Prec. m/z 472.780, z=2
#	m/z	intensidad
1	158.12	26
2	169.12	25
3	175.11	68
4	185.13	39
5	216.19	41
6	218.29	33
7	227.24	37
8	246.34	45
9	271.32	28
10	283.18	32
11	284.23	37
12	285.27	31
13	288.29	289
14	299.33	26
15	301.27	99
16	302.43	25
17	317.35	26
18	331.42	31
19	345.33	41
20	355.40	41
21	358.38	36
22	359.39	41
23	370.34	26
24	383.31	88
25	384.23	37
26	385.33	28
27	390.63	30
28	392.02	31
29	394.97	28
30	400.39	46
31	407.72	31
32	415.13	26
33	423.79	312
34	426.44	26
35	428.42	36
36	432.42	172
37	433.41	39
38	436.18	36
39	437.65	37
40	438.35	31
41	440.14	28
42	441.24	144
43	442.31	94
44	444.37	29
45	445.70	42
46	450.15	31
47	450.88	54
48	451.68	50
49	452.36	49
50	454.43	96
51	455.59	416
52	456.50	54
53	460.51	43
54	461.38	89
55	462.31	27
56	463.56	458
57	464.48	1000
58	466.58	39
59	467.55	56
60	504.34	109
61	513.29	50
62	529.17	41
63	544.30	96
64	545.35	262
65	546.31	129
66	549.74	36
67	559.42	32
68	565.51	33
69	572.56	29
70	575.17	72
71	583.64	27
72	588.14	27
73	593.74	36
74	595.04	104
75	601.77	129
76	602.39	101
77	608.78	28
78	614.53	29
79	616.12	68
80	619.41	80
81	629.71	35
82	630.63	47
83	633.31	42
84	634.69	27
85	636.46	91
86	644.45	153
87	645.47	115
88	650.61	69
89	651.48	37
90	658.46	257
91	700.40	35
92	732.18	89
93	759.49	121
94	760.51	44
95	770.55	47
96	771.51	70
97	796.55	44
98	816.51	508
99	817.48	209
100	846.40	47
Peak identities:
y1	175.11
y3	345.33
y4	432.42
y5	545.35
y6	644.45
y7	759.49
y8	816.51
b3	301.27
b5	513.29
b8	770.55
b2-17	169.12
b3-18	283.18
b3-17	284.23
b4-17	383.31
precursor-18^2	463.56
y4 isotope	433.41
y7 isotope	760.51
y8 isotope	817.48
Likeliest peptide: KGDVLSVAR (firm)
Modifications: none
Theoretical neutral mass: 943.5451 Da
Share of listed intensity explained: 29%
Neutral mass: 943.545 Da
Residues the ladder does not order: V7-A8

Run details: The study covers Bathymodiolus thermophilus and Bathymodiolus azoricus. Sample conditions: material: gill tissue. enzyme=trypsin. Fragment masses are of low resolution, good to about 0.5 m/z.